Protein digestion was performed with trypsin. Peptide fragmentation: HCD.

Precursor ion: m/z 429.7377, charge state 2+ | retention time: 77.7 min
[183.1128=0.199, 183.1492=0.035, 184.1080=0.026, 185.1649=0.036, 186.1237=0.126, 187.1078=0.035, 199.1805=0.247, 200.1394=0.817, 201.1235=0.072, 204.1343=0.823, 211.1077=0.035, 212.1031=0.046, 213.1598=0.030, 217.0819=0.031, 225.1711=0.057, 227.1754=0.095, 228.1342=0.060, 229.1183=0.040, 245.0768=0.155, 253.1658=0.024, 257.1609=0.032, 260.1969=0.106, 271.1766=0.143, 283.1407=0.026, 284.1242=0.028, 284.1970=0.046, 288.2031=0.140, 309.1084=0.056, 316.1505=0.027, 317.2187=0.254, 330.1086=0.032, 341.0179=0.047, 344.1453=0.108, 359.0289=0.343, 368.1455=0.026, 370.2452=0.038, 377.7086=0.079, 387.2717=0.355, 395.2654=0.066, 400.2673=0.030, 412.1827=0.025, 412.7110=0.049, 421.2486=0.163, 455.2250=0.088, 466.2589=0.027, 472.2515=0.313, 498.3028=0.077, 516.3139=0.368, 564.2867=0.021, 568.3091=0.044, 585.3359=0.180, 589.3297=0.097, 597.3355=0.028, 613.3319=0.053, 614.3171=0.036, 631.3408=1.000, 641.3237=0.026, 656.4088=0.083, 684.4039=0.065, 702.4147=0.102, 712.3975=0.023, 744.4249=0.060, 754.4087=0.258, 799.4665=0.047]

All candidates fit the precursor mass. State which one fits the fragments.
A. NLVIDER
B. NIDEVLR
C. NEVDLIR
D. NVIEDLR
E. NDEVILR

B (NIDEVLR). Tally of matched b and y ions: 3 for A, 6 for B, 3 for C, 2 for D and 2 for E.

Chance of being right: 0.99
Identified fragments: 200.1394 = a2 | 211.1077 = b2-17 | 228.1342 = b2 | 271.1766 = y2-17 | 288.2031 = y2 | 344.1453 = int(DEV) | 370.2452 = y3-17 | 387.2717 = y3 | 498.3028 = y4-18 | 516.3139 = y4 | 613.3319 = y5-18 | 614.3171 = y5-17 | 631.3408 = y5 | 744.4249 = y6